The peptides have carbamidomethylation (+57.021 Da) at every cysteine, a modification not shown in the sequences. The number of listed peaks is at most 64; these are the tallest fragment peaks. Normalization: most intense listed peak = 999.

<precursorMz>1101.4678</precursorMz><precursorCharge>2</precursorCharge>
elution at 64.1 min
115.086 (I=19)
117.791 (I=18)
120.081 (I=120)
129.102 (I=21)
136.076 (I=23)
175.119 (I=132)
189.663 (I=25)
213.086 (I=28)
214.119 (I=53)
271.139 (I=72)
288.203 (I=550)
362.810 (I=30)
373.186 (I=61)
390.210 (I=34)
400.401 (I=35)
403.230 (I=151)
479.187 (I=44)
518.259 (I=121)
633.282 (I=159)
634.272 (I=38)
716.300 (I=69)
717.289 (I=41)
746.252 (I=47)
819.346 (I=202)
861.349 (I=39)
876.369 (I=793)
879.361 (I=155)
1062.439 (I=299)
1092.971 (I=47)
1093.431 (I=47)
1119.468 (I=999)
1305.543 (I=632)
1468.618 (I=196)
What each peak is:
- imm. F, 120.081
- imm. Y, 136.076
- y1, 175.119
- b2, 214.119
- b3, 271.139
- y2, 288.203
- y3, 403.230
- int SNNY, 479.187
- y4, 518.259
- y5, 633.282
- b7-NH3, 716.300
- y7, 819.346
- y8, 876.369
- b8-NH3, 879.361
- y9, 1062.439
- y10, 1119.468
- y11, 1305.543
- y12, 1468.618
Suggested sequence: VNGFSNNYWGWGGEDDDLR with an M+1 precursor, 0.80; or VNGFSNN[+0.9840]YWGWGGEDDDLR, 0.05
Deamidation and a 13C precursor both add about 1 Da.
Protein: Beta-1,4-galactosyltransferase 4 (B4GALT4, O60513)
Protein positions: 246-264
Protein's organism: Homo sapiens

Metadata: In terms of species, the sample is from Homo sapiens. Proteins were subjected to digestion with trypsin. Fragmentation = HCD.